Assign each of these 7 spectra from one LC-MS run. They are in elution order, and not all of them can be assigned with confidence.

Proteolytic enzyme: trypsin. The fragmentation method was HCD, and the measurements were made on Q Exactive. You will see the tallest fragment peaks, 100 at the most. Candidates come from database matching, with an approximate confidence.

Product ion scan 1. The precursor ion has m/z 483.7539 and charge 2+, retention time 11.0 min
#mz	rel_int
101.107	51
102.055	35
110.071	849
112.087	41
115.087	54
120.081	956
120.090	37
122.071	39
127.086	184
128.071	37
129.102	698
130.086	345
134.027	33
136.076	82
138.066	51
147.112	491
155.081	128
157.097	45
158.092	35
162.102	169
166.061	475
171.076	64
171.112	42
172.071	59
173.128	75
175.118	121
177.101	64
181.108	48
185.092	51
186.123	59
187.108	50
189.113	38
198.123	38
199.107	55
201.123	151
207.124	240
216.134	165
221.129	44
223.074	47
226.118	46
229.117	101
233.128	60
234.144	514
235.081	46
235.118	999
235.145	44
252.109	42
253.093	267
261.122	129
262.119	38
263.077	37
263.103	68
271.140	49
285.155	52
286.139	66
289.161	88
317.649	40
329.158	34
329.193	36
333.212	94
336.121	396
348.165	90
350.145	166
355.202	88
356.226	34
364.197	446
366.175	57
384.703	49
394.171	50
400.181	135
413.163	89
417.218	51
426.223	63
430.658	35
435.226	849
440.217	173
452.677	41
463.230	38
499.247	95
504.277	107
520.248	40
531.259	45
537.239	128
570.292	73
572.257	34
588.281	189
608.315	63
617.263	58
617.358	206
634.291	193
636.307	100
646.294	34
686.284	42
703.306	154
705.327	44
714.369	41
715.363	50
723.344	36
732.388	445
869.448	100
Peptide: PHDLGNVSK [99%]
PTMs: none; Intensity explained: 55%; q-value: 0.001; Observed mass: 965.493 Da
Peaks accounted for:
101.107: Imm-K
110.071: Imm-H
129.102: y1-H2O+
130.086: y1-NH3+
147.112: y1+
171.112: internal-LG
172.071: internal-GN
187.108: internal-VS
201.123: internal-DL-CO
207.124: a2+
216.134: y2-H2O+
229.117: internal-DL
234.144: y2+
235.118: b2+
253.093: internal-HD
271.140: internal-GNV
285.155: internal-LGN
286.139: internal-DLG
317.649: b6++
333.212: y3+
350.145: b3+
366.175: internal-HDL
400.181: internal-DLGN
426.223: y8-H2O++
435.226: y8++
463.230: b4+
504.277: y5+
520.248: b5+
617.263: b6-NH3+
617.358: y6+
634.291: b6+
714.369: y7-H2O+
732.388: y7+
869.448: y8+

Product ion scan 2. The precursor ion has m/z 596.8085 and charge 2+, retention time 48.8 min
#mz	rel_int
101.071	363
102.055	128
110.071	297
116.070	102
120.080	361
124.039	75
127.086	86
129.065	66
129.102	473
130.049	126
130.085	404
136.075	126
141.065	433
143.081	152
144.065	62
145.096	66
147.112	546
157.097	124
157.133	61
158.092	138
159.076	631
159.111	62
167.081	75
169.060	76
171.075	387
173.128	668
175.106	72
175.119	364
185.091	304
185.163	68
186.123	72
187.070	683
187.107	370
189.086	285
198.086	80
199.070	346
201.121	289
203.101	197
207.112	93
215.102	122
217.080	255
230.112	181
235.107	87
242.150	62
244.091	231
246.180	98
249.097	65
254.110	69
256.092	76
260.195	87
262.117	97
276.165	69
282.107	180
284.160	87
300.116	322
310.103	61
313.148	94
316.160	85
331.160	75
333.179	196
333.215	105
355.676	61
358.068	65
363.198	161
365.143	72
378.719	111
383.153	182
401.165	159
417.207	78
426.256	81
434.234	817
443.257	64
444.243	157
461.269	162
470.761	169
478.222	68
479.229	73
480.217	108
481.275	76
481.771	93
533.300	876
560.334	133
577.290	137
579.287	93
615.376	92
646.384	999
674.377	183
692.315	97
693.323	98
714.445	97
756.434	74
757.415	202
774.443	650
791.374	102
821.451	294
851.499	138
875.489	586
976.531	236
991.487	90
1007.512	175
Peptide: N(deam)TTTQLVTGTR [98%]
PTMs: deamidation on N1; Intensity explained: 36%; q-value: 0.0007; Observed mass: 1191.602 Da
Peaks accounted for:
101.071: Imm-Q
158.092: y1-NH3+
175.119: y1+
189.086: a2+
199.070: b2-H2O+
217.080: b2+
276.165: y2+
300.116: b3-H2O+
313.148: internal-TTQ-H2O
316.160: y3-NH3+
331.160: internal-TTQ
378.719: y7-H2O++
401.165: b4-H2O+
417.207: y4-NH3+
434.234: y4+
444.243: internal-TTQL
533.300: y5+
646.384: y6+
756.434: y7-H2O+
757.415: y7-NH3+
774.443: y7+
875.489: y8+
976.531: y9+

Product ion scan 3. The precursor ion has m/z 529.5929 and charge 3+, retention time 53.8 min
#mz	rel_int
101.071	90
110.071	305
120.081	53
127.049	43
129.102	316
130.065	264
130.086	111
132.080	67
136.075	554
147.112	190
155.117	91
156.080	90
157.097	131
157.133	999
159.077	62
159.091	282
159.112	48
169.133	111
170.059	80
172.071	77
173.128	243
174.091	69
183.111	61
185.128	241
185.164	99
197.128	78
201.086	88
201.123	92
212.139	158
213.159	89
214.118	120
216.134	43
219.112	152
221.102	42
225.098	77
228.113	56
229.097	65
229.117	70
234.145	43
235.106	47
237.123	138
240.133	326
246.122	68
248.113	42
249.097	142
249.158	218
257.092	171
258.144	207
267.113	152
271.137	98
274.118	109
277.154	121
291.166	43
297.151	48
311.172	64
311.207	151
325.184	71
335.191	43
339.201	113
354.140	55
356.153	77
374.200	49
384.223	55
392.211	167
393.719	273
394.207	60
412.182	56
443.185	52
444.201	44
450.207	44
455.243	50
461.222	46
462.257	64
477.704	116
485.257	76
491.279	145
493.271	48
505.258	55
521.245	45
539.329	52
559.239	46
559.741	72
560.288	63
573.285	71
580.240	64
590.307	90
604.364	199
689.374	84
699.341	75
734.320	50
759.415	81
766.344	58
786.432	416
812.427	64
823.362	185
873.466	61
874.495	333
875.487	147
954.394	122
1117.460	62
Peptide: VGTVIYMGSVHSHEA [99%]
PTMs: none; Intensity explained: 24%; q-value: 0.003; Observed mass: 1585.757 Da; Specificity: one end was not made by the enzyme
Peaks accounted for:
110.071: Imm-H
129.102: a2+
136.075: Imm-Y
157.097: b2+
201.086: y2-H2O+
240.133: b3-H2O+
258.144: b3+
339.201: b4-H2O+
354.140: internal-SHE
356.153: y3+
412.182: y8++
443.185: y4+
461.222: internal-VHSH
477.704: y9++
559.239: y10++
580.240: y5+
766.344: y7+
823.362: y8+
954.394: y9+
1117.460: y10+

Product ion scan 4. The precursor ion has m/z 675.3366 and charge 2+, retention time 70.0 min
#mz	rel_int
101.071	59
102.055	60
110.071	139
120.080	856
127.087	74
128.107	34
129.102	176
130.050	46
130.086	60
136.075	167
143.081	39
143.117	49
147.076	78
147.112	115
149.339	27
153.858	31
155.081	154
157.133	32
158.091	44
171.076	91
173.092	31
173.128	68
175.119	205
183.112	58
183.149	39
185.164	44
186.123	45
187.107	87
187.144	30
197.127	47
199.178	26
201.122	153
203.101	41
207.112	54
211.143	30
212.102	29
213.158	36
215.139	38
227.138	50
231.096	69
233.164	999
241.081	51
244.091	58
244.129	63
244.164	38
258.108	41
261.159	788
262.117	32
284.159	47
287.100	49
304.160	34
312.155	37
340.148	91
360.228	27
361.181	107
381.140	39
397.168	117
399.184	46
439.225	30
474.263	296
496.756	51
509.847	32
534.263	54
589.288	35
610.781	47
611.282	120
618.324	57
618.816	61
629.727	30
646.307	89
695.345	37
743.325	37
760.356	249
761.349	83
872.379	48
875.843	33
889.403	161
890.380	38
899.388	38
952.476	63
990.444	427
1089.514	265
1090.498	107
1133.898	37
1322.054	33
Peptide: FLVTENGDIGER [70%] / FLVTENGEVGER [25%]
The fragments do not clearly separate these candidates.
Observed mass: 1348.659 Da
Peaks accounted for (best match):
102.055: Imm-E
120.080: Imm-F
158.091: y1-NH3+
173.128: internal-VT-CO
175.119: y1+
183.112: internal-VT-H2O
185.164: internal-LV-CO
201.122: internal-VT
203.101: internal-TE-CO
213.158: internal-LV
231.096: internal-TE
233.164: a2+
244.091: internal-EN
261.159: b2+
287.100: internal-NGD
304.160: y2+
360.228: b3+
361.181: y3+
474.263: y4+
589.288: y5+
646.307: y6+
743.325: y7-NH3+
760.356: y7+
872.379: y8-NH3+
889.403: y8+
990.444: y9+
1089.514: y10+

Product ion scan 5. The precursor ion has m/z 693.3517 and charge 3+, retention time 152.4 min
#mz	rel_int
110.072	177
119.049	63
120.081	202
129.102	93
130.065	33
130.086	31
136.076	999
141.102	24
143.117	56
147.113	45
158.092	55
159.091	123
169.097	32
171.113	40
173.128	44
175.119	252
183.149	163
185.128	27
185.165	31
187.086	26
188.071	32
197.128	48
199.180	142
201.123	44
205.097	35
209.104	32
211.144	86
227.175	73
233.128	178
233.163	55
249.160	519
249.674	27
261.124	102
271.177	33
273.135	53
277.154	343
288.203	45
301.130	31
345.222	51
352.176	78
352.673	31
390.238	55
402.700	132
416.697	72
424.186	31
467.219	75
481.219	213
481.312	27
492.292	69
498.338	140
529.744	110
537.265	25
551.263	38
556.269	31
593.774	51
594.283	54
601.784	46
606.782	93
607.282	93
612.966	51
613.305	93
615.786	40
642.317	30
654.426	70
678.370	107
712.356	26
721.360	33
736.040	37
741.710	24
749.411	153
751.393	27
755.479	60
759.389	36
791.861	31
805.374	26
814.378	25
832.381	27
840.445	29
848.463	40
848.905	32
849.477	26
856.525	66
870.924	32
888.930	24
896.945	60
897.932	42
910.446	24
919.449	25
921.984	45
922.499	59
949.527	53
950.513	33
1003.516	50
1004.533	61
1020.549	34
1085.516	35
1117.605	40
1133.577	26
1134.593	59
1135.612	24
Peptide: AGLPIVNEEPATVAWFGLR plus a calcium ion in place of two protons (+37.947 Da), site not determined [90%]
Observed mass: 2077.033 Da
Peaks accounted for:
120.081: Imm-F
158.092: y1-NH3+
159.091: Imm-W
175.119: y1+
271.177: y2-NH3+
288.203: y2+
345.222: y3+
492.292: y4+
612.966: y16+++
613.305: y16+++ isotope
678.370: y5+
749.411: y6+
805.374: y14-NH3++
814.378: b8-H2O+
832.381: b8+
848.463: y7+
910.446: y16-NH3++
949.527: y8+
1020.549: y9+
1117.605: y10+

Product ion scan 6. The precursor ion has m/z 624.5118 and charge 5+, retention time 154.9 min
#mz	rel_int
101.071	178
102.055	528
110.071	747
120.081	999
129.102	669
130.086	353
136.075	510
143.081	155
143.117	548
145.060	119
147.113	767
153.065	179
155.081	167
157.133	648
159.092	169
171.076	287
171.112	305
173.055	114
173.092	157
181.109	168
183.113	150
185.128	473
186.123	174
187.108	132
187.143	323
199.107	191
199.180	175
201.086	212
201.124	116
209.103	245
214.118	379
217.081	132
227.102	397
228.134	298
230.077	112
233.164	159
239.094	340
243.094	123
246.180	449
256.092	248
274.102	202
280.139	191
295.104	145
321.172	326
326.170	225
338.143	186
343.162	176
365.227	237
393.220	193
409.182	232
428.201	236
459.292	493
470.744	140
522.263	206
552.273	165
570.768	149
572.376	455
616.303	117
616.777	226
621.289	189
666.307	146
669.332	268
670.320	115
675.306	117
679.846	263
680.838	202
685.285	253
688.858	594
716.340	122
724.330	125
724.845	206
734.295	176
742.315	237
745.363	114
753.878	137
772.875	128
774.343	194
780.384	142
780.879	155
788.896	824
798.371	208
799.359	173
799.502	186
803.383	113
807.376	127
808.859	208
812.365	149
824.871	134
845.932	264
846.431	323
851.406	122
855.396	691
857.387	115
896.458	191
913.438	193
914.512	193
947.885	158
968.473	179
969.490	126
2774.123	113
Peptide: LAAHEFEGLGDTSTLAEPEVVDNLINVVK with a potassium ion in place of a proton (+37.956 Da); the site is not settled [90%]
Observed mass: 3117.523 Da
Peaks accounted for:
102.055: Imm-E
110.071: Imm-H
120.081: Imm-F
129.102: y1-H2O+
130.086: y1-NH3+
147.113: y1+
157.133: a2+
185.128: b2+
228.134: internal-GLG
246.180: y2+
256.092: internal-GDT-H2O
274.102: internal-GDT
280.139: internal-AAH
326.170: b6-H2O++
338.143: internal-AHE
343.162: internal-DNL
365.227: a4+
393.220: b4+
409.182: internal-AAHE
428.201: b8++
459.292: y4+
522.263: b5+
570.768: b11++
572.376: y5+
621.289: b12++
669.332: b6+
679.846: y12-H2O++
688.858: y12++
780.384: y14-NH3++
780.879: y14-NH3++ isotope
788.896: y14++
798.371: b7+
799.502: y7+
807.376: b16++
855.396: b8+
914.512: y8+
968.473: b9+

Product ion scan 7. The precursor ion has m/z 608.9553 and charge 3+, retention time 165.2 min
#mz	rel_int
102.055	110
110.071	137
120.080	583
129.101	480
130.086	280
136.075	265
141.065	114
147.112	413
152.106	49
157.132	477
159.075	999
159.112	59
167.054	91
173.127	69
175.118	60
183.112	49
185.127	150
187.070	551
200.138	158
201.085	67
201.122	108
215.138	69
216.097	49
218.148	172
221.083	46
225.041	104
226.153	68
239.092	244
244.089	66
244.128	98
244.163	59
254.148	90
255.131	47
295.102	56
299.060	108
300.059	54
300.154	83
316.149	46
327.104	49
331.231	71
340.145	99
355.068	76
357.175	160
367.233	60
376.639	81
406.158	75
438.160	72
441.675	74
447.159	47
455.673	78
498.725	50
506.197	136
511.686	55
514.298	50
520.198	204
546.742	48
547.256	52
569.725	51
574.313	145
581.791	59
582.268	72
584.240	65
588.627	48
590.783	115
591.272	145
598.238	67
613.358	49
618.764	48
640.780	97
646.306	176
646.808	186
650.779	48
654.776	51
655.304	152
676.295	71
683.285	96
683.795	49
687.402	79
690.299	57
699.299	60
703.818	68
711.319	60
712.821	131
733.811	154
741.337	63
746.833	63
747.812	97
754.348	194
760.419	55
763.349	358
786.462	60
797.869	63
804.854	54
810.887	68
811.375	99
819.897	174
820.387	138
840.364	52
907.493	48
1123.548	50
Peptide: DALTDEGVAEVINELAK and a calcium ion in place of two protons (+37.947 Da), position not fixed by the fragments [90%]
Observed mass: 1823.844 Da
Peaks accounted for:
102.055: Imm-E
129.101: y1-H2O+
130.086: y1-NH3+
147.112: y1+
159.075: a2+
187.070: b2+
200.138: y2-H2O+
201.122: y2-NH3+
218.148: y2+
300.154: b3+
331.231: y3+
357.175: internal-INE
574.313: y5+
581.791: y11-H2O++
582.268: y11-NH3++
590.783: y11++
646.306: y12-H2O++
646.808: y12-NH3++
655.304: y12++
687.402: y6+
703.818: y13-H2O++
712.821: y13++
754.348: y14-H2O++
763.349: y14++
786.462: y7+
810.887: y15-H2O++
811.375: y15-NH3++
819.897: y15++
1123.548: y10+